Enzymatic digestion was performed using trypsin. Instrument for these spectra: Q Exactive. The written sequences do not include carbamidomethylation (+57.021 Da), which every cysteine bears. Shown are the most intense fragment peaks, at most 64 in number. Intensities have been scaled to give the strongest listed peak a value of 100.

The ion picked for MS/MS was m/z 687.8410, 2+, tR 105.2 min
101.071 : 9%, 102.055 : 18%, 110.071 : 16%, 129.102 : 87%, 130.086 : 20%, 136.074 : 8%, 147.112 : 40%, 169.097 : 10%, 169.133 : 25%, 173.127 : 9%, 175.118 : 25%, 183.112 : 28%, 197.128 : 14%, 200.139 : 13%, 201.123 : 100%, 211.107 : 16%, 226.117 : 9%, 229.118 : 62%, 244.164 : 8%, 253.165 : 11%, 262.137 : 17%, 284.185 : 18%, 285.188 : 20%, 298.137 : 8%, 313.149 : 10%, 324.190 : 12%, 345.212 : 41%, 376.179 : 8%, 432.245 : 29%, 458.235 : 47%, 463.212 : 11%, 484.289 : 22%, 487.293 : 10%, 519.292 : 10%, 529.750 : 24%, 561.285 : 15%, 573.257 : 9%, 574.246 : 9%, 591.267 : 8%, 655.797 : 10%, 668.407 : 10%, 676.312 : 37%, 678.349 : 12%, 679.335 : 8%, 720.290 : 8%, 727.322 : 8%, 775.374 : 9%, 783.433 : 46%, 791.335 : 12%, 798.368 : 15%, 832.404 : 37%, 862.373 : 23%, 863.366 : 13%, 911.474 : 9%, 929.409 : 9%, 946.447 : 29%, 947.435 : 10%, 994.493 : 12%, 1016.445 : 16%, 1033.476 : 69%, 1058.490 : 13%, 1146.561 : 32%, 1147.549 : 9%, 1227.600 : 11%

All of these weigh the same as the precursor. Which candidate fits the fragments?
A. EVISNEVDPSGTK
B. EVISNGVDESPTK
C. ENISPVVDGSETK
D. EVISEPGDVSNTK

Choose B, EVISNGVDESPTK.

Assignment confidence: 0.99
Assigned peaks: 147.112: y1 | 345.212: y3 | 432.245: y4 | 561.285: y5 | 676.312: y6 | 775.374: y7 | 832.404: y8 | 946.447: y9 | 1033.476: y10 | 1146.561: y11 | 229.118: b2 | 129.102: y1-H2O | 130.086: y1-NH3 | 929.409: y9-NH3 | 1016.445: y10-NH3 | 211.107: b2-H2O | 324.190: b3-H2O | 102.055: a1 | 201.123: a2
Likely interfering peptide: IRVDIADQSNDK, charge 2, m/z 687.35; its peaks: 262.137: y2 | 376.179: y3 | 463.212: y4 | 484.289: b4 | 591.267: y5 | 668.407: b6 | 783.433: b7 | 1227.600: b11